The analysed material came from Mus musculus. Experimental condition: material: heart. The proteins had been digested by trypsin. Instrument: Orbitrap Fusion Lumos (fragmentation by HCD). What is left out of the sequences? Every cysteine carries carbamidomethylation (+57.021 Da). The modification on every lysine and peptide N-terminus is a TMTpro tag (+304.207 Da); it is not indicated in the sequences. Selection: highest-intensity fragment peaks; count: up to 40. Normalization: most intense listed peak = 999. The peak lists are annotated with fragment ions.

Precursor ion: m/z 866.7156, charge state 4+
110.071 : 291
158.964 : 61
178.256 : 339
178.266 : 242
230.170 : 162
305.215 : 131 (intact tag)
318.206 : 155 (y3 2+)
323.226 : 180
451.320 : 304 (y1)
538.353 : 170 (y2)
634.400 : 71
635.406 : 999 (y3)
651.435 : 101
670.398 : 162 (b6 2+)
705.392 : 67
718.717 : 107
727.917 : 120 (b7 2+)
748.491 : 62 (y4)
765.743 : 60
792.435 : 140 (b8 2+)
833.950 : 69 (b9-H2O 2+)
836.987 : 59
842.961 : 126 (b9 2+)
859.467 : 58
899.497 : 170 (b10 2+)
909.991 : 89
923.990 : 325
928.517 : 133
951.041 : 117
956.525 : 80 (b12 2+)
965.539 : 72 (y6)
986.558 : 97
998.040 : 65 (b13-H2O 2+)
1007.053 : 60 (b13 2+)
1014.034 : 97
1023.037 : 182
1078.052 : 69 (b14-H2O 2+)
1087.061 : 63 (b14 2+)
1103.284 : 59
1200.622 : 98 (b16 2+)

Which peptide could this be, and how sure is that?
TVCIEKN[Deamidated]ETLGGTCLNVGCIPSK
Confidence: very high, 98%

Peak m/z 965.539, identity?
m/z 965.539, ion y6, the last 6 residues (GCIPSK), charge 1+.